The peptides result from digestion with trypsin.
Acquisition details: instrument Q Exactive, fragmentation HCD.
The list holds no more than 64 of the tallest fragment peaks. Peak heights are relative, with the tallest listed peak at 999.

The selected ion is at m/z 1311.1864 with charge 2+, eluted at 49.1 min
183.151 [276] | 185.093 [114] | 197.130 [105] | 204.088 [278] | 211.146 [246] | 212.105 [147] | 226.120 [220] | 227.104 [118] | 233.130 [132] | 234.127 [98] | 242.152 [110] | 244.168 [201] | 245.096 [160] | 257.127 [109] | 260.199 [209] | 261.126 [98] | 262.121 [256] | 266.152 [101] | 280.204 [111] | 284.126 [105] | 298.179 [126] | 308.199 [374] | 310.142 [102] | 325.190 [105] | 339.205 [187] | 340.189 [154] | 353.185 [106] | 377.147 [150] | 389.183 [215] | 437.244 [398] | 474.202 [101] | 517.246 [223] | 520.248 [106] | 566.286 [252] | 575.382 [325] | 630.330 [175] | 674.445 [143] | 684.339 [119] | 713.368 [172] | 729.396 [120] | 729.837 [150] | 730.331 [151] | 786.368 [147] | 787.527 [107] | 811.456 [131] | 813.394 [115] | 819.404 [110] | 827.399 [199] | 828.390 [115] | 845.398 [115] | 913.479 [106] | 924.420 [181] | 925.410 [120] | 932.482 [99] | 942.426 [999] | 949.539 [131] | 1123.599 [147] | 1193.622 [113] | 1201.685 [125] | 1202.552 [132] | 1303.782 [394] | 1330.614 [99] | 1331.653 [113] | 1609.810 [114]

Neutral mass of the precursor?
Neutral mass = 2 × (m/z − 1.00728) = 2620.358 Da.

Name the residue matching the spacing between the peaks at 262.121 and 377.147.
The distance between the peaks is 115.026, which fits the residue mass of aspartate (D), 115.027.

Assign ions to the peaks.
260.20: y2
575.38: y5
674.45: y6
787.53: y7
1303.78: y11
262.12: b2
377.15: b3
474.20: b4
684.34: b6
813.39: b7
942.43: b8
245.10: b2-17
924.42: b8-18
925.41: b8-17
234.13: a2
308.20: PPI internal
310.14: DPP internal
340.19: PIE internal
389.18: PYQ internal
437.24: PPIE internal
517.25: PYQQ internal
566.29: PPIEE internal
630.33: PYQQL internal
729.40: PYQQLV internal

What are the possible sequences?
NFDPPIEEFNDPYQQLVTTLIK
How sure: probable, 90%
Not ruled out: none in contention

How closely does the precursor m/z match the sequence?
m/z (calc) = 1311.1603; error = +19.9 ppm.

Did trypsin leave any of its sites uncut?
Zero.